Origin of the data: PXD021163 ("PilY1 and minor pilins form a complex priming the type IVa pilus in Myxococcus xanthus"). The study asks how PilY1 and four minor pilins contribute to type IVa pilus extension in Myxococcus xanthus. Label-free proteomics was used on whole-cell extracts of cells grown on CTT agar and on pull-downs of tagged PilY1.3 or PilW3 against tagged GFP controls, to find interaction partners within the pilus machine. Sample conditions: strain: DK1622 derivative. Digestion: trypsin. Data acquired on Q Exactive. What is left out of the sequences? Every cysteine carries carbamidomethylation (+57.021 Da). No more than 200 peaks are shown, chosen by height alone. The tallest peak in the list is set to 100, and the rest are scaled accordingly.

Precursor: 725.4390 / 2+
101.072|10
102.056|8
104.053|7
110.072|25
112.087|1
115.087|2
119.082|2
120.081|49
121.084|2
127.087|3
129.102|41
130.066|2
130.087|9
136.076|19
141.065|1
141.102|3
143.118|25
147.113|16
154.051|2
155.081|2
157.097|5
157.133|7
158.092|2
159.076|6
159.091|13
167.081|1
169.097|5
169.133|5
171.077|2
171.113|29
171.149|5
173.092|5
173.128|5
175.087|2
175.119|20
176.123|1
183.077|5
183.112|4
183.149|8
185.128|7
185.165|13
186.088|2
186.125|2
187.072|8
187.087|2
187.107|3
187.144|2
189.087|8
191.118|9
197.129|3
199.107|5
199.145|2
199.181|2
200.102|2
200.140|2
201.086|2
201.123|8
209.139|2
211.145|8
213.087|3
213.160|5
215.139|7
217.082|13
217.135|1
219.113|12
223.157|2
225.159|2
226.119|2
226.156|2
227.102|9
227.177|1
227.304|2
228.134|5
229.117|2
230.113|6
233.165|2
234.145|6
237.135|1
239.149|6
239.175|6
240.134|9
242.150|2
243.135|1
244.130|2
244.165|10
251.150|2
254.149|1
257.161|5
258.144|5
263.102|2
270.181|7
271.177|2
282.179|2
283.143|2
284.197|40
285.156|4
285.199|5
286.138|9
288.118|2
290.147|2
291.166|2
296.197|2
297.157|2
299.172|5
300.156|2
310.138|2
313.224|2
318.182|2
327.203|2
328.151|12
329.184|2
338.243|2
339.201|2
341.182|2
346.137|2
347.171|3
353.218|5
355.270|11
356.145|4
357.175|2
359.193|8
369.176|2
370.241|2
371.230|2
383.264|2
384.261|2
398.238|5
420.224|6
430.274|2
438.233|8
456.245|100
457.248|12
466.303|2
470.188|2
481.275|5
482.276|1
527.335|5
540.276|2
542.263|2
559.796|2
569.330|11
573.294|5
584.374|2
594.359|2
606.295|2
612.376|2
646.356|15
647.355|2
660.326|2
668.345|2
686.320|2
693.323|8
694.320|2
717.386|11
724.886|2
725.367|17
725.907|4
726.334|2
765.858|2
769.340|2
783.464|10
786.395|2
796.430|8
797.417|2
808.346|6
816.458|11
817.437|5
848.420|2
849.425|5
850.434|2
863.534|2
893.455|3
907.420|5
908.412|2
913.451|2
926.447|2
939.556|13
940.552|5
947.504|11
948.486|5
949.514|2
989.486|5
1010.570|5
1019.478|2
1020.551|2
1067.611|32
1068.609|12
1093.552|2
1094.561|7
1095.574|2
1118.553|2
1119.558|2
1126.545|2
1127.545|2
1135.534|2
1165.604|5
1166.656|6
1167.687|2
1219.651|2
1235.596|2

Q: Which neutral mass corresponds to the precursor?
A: 1448.863 Da; that is (m/z − 1.00728) times 2.

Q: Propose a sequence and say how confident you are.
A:
1) LGLVGAGVTILPPDK [99%]

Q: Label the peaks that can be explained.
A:
129.102	y1-H2O
130.087	y1-NH3
143.118	a2
147.113	y1
171.113	b2
186.088	int GAG
228.134	int VGA
240.134	int GVT-H2O
244.130	y2-H2O
258.144	int GVT
270.181	int GLV
284.197	b3
285.156	int VGAG
285.199	b3 isotope
310.138	int PPD
327.203	int GLVG
329.184	int AGVT
341.182	y3-H2O
355.270	a4
359.193	y3
371.230	int GVTI
383.264	b4
438.233	y4-H2O
456.245	y4
457.248	y4 isotope
569.330	y5
783.464	y7
863.534	b10-H2O
939.556	y9
940.552	y9 isotope
1067.611	y11
1068.609	y11 isotope

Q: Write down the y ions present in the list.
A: y1, y3, y4, y5, y7, y9 and y11.

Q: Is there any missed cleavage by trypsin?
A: Zero missed sites.

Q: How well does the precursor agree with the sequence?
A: The calculated m/z equals 725.4374; accordingly, the error equals +2.2 ppm.